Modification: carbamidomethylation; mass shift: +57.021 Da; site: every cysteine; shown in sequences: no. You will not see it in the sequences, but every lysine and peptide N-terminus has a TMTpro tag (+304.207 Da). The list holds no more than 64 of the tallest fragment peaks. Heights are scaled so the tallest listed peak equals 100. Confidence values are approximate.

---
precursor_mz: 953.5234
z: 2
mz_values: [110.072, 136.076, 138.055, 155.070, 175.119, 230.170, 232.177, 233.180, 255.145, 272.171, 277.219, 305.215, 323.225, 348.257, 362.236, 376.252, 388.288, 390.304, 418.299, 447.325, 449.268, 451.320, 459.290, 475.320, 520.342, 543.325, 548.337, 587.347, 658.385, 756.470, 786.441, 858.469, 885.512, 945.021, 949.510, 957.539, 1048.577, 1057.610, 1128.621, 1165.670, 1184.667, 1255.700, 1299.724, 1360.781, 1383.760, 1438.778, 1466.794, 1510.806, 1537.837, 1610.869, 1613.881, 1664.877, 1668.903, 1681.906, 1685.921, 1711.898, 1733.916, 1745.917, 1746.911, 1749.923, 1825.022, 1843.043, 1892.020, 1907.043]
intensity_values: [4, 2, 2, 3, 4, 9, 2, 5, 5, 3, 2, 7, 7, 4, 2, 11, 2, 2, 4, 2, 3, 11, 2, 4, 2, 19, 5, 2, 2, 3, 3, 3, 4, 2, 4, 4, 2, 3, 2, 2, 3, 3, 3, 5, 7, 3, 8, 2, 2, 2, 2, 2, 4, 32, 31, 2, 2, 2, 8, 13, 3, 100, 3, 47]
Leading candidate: AM(+15.99)GAAQVVISDLSAPR (99%)
PTMs: oxidation on M2
Elemental formula: C75[13C]7H141N21[15N]2O26S
Mass error: +0.4 ppm
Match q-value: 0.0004
Species: Python bivittatus
Residues the ladder does not order: G3-A4, Q6-V7, I9-D11, L12-A14
Peak assignments: 175.119 is y1+ | 255.145 is y2-NH3+ | 272.171 is y2+ | 305.215 is intact tag | 348.257 is a1+ | 376.252 is b1+ | 459.290 is b2-CH4SO+ | 543.325 is y5+ | 587.347 is b4-CH4SO+ | 658.385 is b5-CH4SO+ | 786.441 is b6-CH4SO+ | 858.469 is y8+ | 885.512 is b7-CH4SO+ | 949.510 is b7+ | 957.539 is y9+ | 1048.577 is b8+ | 1184.667 is y11+ | 1255.700 is y12+ | 1299.724 is b11-CH4SO+ | 1383.760 is y14+ | 1466.794 is y15-CH4SO+

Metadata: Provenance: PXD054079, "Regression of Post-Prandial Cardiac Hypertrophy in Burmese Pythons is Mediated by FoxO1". This one is from Python bivittatus. The study asks how post-prandial cardiac hypertrophy in Burmese pythons regresses during fasting after a meal. Python ventricular tissue from several feeding timepoints (2 pythons per timepoint, 2 preparations per ventricle) was profiled by TMT-based proteomics alongside transcriptomics, and FoxO1 function was tested in cultured cardiomyocytes treated with post-fed python plasma. Conditions of this sample: material: heart ventricle tissue; mixed: pooled feeding timepoints (TMT multiplex). The proteins had been digested by trypsin. These spectra were measured on Q Exactive HF-X. The peak lists were processed by MaxQuant, which moves fragments of known charge to their 1+ m/z.